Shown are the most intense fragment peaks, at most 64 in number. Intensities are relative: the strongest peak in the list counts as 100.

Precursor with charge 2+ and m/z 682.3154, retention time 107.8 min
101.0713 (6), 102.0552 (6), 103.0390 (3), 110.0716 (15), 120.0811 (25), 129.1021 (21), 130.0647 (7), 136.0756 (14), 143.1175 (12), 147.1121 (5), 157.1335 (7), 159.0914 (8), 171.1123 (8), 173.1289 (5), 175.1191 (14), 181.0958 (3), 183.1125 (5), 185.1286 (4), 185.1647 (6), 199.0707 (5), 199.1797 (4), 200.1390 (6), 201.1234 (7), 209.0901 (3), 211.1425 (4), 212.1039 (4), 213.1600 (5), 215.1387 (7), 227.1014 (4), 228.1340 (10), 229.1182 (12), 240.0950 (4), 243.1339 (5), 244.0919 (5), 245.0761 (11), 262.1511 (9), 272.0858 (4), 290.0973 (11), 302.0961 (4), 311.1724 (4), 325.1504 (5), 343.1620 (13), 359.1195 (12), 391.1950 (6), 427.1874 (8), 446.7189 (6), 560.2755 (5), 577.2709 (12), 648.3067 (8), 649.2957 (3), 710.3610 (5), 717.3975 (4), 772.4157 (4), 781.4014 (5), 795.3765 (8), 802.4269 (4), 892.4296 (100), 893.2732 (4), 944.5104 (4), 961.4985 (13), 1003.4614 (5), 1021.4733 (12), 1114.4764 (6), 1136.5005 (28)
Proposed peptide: GGIDEPFAWESR (prob. 99%)
Modified residues: none
Molecular formula: C61H86N16O20
Theoretical neutral mass: 1362.6204 Da
Precursor error: -3.1 ppm
Cleavages seen: 9 of 11
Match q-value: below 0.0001
Neutral mass: 1362.616 Da
Order not fixed by the main ion series: G1-I3
Peak identities:
E immonium: 102.0552
F immonium: 120.0811
internal GI-CO: 143.1175
W immonium: 159.0914
internal GI: 171.1123
y1+: 175.1191
a3+: 200.1390
internal ID-CO: 201.1234
internal EP-H2O: 209.0901
internal EP: 227.1014
b3+: 228.1340
internal ID: 229.1182
internal DE: 245.0761
y2+: 262.1511
b4-H2O+: 325.1504
b4+: 343.1620
y3+: 391.1950
y7++: 446.7189
y4+: 577.2709
y5+: 648.3067
y6+: 795.3765
y7+: 892.4296
y8-H2O+: 1003.4614
y8+: 1021.4733
y9+: 1136.5005

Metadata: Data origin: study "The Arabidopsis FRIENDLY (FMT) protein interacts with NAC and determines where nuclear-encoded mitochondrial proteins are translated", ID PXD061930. The analysed material came from Arabidopsis thaliana. Experimental condition: material: seedlings; time: 8 days growth, 6 h biotin labelling; medium: liquid medium; extract: streptavidin-purified biotinylated proteins, on-bead trypsin digest. Digestion: trypsin. Instrument for these spectra: Q Exactive Plus.